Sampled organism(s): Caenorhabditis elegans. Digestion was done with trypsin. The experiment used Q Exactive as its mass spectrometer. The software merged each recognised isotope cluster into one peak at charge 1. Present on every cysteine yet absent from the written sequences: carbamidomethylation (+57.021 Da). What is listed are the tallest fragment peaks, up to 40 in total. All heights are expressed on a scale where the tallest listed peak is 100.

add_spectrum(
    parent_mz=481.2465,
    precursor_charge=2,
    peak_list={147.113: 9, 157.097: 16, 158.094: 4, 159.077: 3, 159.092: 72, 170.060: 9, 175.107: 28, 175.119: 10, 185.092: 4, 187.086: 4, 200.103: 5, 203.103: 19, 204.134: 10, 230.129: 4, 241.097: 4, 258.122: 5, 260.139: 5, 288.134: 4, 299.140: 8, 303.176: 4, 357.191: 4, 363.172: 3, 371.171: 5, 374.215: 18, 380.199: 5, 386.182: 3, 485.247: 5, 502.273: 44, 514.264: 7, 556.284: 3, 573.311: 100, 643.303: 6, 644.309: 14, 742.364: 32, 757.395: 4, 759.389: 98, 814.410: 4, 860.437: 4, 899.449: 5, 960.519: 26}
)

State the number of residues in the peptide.
Its length is 8 residues.

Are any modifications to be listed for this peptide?
The answer is no.

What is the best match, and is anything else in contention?
TTWAQAQR
How sure: almost certain, 99%

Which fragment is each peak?
y1-NH3 = 158.094 | immonium W = 159.092 | a2 = 175.107 | y1 = 175.119 | b2-H2O = 185.092 | AQ internal = 200.103 | b2 = 203.103 | WA-CO internal = 230.129 | WA internal = 258.122 | TW-CO internal = 260.139 | TW internal = 288.134 | y2 = 303.176 | y3-NH3 = 357.191 | b3-H2O = 371.171 | y3 = 374.215 | y6^2 = 380.199 | WAQ internal = 386.182 | y4-NH3 = 485.247 | y4 = 502.273 | y5-NH3 = 556.284 | y5 = 573.311 | y6-NH3 = 742.364 | y6 = 759.389 | y7 = 860.437

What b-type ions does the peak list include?
b2.

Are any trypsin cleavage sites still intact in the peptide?
No.